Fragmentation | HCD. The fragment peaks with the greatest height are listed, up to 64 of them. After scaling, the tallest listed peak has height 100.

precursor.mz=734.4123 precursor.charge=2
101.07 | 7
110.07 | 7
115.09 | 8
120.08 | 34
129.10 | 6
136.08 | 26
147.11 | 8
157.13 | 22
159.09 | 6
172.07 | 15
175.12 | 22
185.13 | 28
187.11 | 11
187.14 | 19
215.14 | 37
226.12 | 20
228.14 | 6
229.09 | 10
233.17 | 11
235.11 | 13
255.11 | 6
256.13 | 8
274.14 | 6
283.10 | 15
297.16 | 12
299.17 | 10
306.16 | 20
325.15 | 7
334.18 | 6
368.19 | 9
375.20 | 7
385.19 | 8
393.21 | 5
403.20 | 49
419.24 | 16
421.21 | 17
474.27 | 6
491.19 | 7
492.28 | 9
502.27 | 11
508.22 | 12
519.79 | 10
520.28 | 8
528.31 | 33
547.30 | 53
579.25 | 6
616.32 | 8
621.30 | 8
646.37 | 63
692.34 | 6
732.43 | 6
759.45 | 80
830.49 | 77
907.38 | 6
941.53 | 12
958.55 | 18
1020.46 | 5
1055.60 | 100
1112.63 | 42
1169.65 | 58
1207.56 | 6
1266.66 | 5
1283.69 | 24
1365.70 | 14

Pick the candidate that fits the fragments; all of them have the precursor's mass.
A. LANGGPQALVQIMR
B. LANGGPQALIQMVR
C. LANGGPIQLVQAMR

LANGGPQALVQIMR, labeled A. Count of matched b and y ions: 15 for A, 12 for B and 10 for C.

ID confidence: very strong, 99%
What each peak is: {"175.12": "y1", "306.16": "y2", "419.24": "y3", "547.30": "y4", "646.37": "y5", "759.45": "y6", "830.49": "y7", "958.55": "y8", "1055.60": "y9", "528.31": "y9²⁺", "1112.63": "y10", "1169.65": "y11", "1283.69": "y12", "185.13": "b2", "299.17": "b3", "941.53": "y8-NH3", "519.79": "y9-NH3²⁺", "1266.66": "y12-NH3", "621.30": "b7-NH3", "692.34": "b8-NH3", "157.13": "a2", "172.07": "internal NG", "226.12": "internal PQ", "228.14": "internal VQ", "229.09": "internal NGG", "297.16": "internal PQA", "101.07": "immonium Q"}